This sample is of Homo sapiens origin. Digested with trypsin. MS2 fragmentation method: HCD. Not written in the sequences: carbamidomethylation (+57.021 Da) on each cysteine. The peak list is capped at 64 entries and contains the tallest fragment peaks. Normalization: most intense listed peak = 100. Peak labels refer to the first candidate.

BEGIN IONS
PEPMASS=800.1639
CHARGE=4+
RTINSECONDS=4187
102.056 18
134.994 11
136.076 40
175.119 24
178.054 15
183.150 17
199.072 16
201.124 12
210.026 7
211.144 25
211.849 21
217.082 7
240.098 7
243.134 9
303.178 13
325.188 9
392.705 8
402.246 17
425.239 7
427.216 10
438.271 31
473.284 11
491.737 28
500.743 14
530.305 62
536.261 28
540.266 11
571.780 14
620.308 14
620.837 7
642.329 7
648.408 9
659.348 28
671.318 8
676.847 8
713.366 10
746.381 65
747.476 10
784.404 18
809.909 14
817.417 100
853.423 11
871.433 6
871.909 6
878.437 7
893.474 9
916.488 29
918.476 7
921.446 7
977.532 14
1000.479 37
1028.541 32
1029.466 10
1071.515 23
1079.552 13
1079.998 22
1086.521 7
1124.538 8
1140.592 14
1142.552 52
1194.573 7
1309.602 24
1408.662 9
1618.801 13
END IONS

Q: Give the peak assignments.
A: [(175.12, "y1"), (303.18, "y2"), (402.25, "y3"), (473.28, "y4"), (530.31, "y5"), (659.35, "y6"), (746.38, "y7"), (817.42, "y8"), (916.49, "y9"), (1079.55, "y10"), (1194.57, "y11"), (1309.60, "y12"), (1408.66, "y13"), (1618.80, "y15"), (809.91, "y15(2+)"), (1028.54, "y19(2+)"), (211.14, "b2"), (642.33, "b6"), (713.37, "b7"), (784.40, "b8"), (871.43, "b9"), (1000.48, "b10"), (1071.52, "b11"), (1142.55, "b12"), (853.42, "b9-18"), (1124.54, "b12-18"), (183.15, "a2"), (199.07, "internal SE-18"), (217.08, "internal SE"), (325.19, "internal LNP"), (425.24, "internal PLVD"), (438.27, "internal PLLN"), (540.27, "internal PLVDD"), (648.41, "internal PLLNPL"), (102.06, "Imm-E"), (136.08, "Imm-Y")]

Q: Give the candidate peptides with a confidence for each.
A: LPGCTLAASEAAPLLNPLVDDYVASEGAVQR
Certainty: 90%
Close rivals: PLGCTLAASEAAPLLNPLVDDYVASEGAVQR, 5%
Two adjacent residues could be the other way round.

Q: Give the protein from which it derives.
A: Uncharacterized protein C14orf93 (C14orf93, Q9H972), residues 183 to 213.

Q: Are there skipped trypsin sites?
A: Count: 0.

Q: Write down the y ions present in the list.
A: y1, y2, y3, y4, y5, y6, y7, y8, y9, y10, y11, y12, y13, y15 and y19.